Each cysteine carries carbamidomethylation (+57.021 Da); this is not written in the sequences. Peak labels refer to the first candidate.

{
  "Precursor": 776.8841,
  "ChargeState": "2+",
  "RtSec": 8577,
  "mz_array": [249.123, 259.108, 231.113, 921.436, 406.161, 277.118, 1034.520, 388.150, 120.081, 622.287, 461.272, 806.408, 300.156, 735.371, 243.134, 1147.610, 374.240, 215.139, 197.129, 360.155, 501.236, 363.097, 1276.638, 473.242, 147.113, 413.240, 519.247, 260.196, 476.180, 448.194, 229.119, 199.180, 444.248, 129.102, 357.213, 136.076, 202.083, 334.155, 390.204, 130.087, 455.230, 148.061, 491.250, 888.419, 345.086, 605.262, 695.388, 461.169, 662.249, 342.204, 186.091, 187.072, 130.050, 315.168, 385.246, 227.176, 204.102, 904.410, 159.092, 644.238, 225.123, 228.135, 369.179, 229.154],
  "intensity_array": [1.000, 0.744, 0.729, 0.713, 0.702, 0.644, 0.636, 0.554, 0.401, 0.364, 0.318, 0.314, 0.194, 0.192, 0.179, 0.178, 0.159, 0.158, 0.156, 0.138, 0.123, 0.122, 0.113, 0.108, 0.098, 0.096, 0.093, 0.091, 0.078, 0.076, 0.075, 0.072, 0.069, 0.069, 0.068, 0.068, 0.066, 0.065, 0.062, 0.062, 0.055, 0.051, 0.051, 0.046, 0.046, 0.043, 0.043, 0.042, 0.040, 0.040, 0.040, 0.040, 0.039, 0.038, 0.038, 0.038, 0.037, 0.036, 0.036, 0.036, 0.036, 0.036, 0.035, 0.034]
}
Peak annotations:
147.11  y1 +K
260.20  y2 +L
622.29  y5 +CSN(+0.98)
735.37  y6 +L
806.41  y7 +A
921.44  y8 +D
1034.52  y9 +I
1147.61  y10 +I
1276.64  y11 +E
277.12  b2 +EF
406.16  b3 +E
519.25  b4 +I
129.10  y1-H2O
130.09  y1-NH3
357.21  y3-H2O
444.25  y4-H2O
605.26  y5-NH3
904.41  y8-NH3
259.11  b2-H2O
388.15  b3-H2O
501.24  b4-H2O
249.12  a2
491.25  a4
187.07  DA internal
199.18  II-CO internal
215.14  EI-CO internal
225.12  EI-H2O internal
227.18  II internal
229.12  ID internal
243.13  EI internal
300.16  IDA internal
342.20  IID internal
345.09  CSN(+0.98)-H2O internal
363.10  CSN(+0.98) internal
390.20  FEI internal
413.24  IIDA internal
476.18  LCSN(+0.98) internal
120.08  Imm-F
Peptide: EFEIIDALCSN(+0.98)LK
Chance of being right: 30%

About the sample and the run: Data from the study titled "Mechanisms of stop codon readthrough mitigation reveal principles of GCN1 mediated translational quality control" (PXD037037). Species listed for the study: Caenorhabditis elegans and Homo sapiens. The proteins underwent trypsin digestion. Acquired on Q Exactive HF with HCD.